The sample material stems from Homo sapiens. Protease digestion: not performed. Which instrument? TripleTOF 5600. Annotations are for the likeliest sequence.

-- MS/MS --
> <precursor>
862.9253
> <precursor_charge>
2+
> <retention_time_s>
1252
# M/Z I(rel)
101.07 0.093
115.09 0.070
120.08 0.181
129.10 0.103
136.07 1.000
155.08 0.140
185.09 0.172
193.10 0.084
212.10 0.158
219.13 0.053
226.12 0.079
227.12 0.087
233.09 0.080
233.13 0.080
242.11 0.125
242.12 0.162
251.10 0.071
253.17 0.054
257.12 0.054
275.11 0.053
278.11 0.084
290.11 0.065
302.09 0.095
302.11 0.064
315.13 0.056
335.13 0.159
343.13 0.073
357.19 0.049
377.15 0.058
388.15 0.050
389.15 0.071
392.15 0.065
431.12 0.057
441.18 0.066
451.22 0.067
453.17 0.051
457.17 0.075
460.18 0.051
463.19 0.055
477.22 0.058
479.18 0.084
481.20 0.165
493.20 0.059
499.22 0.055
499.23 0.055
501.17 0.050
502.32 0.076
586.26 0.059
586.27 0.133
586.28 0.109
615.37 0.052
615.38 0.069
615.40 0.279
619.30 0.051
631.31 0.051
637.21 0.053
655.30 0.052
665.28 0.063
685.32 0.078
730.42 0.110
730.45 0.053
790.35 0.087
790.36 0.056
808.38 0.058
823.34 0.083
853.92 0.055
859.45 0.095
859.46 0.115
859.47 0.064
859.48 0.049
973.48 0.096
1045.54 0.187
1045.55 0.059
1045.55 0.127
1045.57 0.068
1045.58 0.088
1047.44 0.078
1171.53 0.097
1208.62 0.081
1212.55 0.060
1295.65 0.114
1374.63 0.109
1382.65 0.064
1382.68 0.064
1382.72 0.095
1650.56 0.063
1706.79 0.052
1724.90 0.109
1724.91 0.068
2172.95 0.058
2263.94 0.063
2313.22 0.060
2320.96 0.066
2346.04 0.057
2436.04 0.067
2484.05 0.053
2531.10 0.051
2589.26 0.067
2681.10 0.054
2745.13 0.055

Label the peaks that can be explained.
101.07: imm Q
136.07: imm Y
185.09: b2
242.12: b3
499.22: b6-H2O
502.32: y4
615.40: y5
730.42: y6
853.92: parent-H2O++
859.46: y7
1045.55: y8
1208.62: y9
1295.65: y10
1382.68: y11

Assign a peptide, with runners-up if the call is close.
[Acetyl]-AAGTSSYWEDLRKQA - 99%

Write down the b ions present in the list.
b2 and b3.

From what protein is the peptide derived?
Golgi SNAP receptor complex member 1 (GOSR1, O95249), residues 2 to 16.